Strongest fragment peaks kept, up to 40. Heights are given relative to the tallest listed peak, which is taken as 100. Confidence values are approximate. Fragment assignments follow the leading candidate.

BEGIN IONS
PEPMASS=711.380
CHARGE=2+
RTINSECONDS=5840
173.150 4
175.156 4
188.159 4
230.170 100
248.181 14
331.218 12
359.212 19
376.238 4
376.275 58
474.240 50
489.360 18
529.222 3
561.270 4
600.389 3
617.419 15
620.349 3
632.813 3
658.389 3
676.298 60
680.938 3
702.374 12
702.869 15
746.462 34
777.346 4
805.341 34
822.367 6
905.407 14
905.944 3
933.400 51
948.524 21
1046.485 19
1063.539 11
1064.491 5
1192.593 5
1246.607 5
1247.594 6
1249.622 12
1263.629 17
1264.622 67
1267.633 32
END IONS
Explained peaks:
- 376.275: y1+
- 489.360: y2+
- 617.419: y3+
- 746.462: y4+
- 948.524: y6+
- 1063.539: y7+
- 359.212: b1+
- 474.240: b2+
- 561.270: b3+
- 676.298: b4+
- 805.341: b5+
- 933.400: b6+
- 1046.485: b7+
- 600.389: y3-NH3+
- 331.218: a1+
- 777.346: a5+
- 905.407: a6+
- 702.374: precursor-H2O++
- 702.869: precursor-NH3++
- 230.170: intact tag
Likeliest peptide: (+229.16)-EDSDEQIK(+229.16)
How sure: 99%
Other possibilities: -
Modified residues: a TMT 6/10/11-plex tag on the N-terminus and a TMT 6/10/11-plex tag on K8
Molecular formula: C54[13C]8H102N12[15N]2O23
Theoretical neutral mass: 1420.7451 Da
Intensity explained: 73%
Bonds covered: 7 of 7
Taxon: Homo sapiens
Residues whose order the peaks leave open: none

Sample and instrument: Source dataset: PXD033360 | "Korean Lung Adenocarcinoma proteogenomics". Sample organism: Homo sapiens. Sample details: material: lung tissue; clinical group: never-smoker lung adenocarcinoma without EGFR or ALK alteration; extract: tryptic peptides, high-pH reversed-phase fraction, global proteome; fraction: 23. Cleaved with trypsin. Precursors were fragmented using HCD; instrument: Q Exactive.